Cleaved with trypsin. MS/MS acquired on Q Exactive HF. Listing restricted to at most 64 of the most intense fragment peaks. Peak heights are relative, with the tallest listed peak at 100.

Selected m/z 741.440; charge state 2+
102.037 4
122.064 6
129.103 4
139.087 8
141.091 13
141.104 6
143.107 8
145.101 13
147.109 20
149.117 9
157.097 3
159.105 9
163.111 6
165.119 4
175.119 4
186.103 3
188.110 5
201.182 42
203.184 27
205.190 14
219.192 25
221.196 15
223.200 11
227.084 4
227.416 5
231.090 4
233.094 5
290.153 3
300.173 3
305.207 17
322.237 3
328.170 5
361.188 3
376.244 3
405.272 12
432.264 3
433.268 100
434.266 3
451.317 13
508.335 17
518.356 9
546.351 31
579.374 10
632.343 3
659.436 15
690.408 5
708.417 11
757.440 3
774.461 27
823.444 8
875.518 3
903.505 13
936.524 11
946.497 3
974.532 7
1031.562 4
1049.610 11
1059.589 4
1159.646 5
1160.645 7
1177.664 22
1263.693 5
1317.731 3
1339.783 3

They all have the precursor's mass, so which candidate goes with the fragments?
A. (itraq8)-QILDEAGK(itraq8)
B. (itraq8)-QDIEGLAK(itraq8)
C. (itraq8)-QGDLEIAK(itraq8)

It is A, (itraq8)-QILDEAGK(itraq8).

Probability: 99%
Peaks accounted for: a1 = 405.272, b1 = 433.268, y1 = 451.317, y2 = 508.335, a2 = 518.356, b2 = 546.351, y3 = 579.374, b3 = 659.436, y4-H2O = 690.408, y4 = 708.417, b4-NH3 = 757.440, b4 = 774.461, y5 = 823.444, b5 = 903.505, y6 = 936.524, b6 = 974.532, b7 = 1031.562, y7 = 1049.610